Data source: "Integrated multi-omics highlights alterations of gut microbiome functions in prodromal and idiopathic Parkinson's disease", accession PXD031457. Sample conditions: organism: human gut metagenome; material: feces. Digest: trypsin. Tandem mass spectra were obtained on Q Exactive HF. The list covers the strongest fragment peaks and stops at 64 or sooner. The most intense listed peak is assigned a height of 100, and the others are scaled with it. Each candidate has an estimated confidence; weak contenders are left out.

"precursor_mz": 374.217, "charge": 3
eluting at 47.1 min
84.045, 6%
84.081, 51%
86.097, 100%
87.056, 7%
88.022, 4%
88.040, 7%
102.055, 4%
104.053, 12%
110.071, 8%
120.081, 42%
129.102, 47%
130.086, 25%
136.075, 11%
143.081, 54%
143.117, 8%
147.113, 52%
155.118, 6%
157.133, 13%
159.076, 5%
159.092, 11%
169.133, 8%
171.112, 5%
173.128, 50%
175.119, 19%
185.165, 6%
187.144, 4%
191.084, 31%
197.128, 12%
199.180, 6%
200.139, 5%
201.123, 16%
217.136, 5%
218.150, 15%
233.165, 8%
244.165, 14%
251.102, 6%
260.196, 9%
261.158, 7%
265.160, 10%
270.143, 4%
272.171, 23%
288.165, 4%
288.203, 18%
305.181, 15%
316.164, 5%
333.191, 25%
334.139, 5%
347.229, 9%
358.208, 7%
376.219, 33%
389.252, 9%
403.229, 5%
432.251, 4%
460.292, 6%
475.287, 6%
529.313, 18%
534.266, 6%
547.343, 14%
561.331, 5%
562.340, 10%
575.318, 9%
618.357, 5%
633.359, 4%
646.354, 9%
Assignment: KLFADAVASAK
Confidence: high, 99%
Theoretical neutral mass: 1119.6288 Da; Cleavages seen: 8 of 10; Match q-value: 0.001; Neutral mass: 1119.629 Da
Marked peaks:
- 147.11: y(1)
- 218.15: y(2)
- 305.18: y(3)
- 376.22: y(4)
- 475.29: y(5)
- 389.25: b(3)
- 460.29: b(4)
- 575.32: b(5)
- 288.17: b(5)^2+
- 646.35: b(6)
- 129.10: y(1)-H2O
- 130.09: y(1)-NH3
- 200.14: y(2)-H2O
- 201.12: y(2)-NH3
- 358.21: y(4)-H2O
- 618.36: a(6)
- 334.14: FAD internal
- 84.08: imm(K-NH3)
- 86.10: imm(L/I)
- 88.04: imm(D)
- 120.08: imm(F)